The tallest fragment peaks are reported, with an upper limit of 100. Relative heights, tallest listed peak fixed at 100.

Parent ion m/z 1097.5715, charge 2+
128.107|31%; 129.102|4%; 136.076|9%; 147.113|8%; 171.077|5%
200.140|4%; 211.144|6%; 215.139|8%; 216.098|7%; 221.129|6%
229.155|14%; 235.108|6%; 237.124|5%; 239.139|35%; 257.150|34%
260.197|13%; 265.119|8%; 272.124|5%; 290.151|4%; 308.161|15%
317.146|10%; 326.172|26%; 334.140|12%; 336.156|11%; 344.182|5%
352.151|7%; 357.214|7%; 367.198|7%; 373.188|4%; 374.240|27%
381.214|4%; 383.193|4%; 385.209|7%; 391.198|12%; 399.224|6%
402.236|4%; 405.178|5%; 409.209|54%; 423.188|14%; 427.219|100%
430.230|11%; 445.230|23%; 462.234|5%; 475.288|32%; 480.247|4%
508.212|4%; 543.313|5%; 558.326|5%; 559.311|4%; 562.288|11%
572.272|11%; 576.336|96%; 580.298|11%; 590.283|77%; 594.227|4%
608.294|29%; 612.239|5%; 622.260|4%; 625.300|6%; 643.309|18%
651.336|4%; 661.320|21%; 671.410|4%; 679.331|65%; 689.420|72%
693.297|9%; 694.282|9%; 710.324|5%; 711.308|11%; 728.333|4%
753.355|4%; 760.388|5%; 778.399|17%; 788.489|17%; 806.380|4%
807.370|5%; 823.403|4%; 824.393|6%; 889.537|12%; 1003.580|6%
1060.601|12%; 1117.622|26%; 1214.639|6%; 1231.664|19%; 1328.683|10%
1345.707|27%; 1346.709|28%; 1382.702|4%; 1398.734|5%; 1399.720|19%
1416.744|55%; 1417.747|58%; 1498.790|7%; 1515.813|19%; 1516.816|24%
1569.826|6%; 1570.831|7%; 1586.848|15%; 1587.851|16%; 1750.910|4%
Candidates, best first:
  [Acetyl]-LTSTYAVANNGGNTVITTNLK 85%
Molecular formula: C94H156N26O34
Monoisotopic mass: 2193.1277 Da
Mass error: +0.3 ppm
Cleavages seen: 19 of 20
Measured neutral mass: 2193.128 Da
Order taken from the database: L1-T2
Annotated peaks: b4-18 427.219, y5 576.336, b5-18 590.283, y6 689.420, b6 679.331, y14 13C 1417.747, y14 1416.744, b2-18 239.139, b2 257.150, y4 475.288, a1 128.107, b5 608.294, y13 13C 1346.709, y13 1345.707, y3 374.240, y11 1117.622, b3-18 326.172, y15 13C 1516.816, b4 445.230, b6-18 661.320, y12 1231.664, y15 1515.813, y14-17 1399.720, y7 788.489, b7 778.399, y16 13C 1587.851, y16 1586.848, internal STYA 423.188, a2 229.155, y2 260.197, y8 889.537, internal STY-18 334.140, y10 1060.601, a5 580.298, internal ITTN 430.230, internal TYA 336.156, y13-17 1328.683, internal TTN 317.146, Imm-Y 136.076, internal TY 265.119, y1 147.113, internal IT 215.139, y16-17 13C 1570.831, internal NT 216.098, y3-17 357.214, internal STY 352.151, y15-17 1498.790, y16-17 1569.826, y12-17 1214.639, y9 1003.580, internal YA 235.108, b3 344.182, y14-18 1398.734, internal TY-28 237.124, b7-18 760.388, y5-18 558.326, y1-18 129.102, a6 651.336, y11^2+ 559.311, y6-18 671.410

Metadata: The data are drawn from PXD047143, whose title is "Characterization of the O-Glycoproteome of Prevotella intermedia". Biological source: Prevotella intermedia ATCC 25611 = DSM 20706. Sample details: strain: ATCC 25611. The digestion used trypsin. Spectrometer: Orbitrap Fusion Lumos.